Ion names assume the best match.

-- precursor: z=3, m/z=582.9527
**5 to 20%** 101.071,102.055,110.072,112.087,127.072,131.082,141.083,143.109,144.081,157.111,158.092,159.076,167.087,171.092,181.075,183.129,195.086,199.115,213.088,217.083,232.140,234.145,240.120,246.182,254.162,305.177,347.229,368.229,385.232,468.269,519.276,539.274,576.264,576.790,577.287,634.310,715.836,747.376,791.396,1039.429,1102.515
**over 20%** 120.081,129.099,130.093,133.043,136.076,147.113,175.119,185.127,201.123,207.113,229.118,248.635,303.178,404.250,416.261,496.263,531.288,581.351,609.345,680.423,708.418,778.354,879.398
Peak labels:
Q immonium 101.07
R-NH3 immonium 112.09
b2-H2O 2+ 127.07
C(cam) immonium 133.04
y1 147.11
b4-NH3 2+ 240.12
y2 246.18
b4 2+ 248.64
b5 2+ 305.18
y3 347.23
y4 404.25
a4 468.27
b4 496.26
y5 519.28
a5 581.35
b5 609.35
y6 634.31
a6 680.42
b6 708.42
y8 778.35
y9 879.40
y10 1039.43
Candidates, best first:
* [Carbamidomethyl]-RGPQLVC[Carbamidomethyl]TGSDDGTVK	0.70

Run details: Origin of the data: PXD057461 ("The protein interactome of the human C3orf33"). The sample originates from Homo sapiens. Recorded for this sample: strain: U2OS; material: cells; genotype: stable expression of 3xFlag-tagged C3orf33; treatment: anti-Flag affinity purification; medium: DMEM high glucose with 10% FBS; extract: anti-Flag bead eluate (3xFlag peptide competition). Peptides were generated by digestion with trypsin. MS instrument: Q Exactive.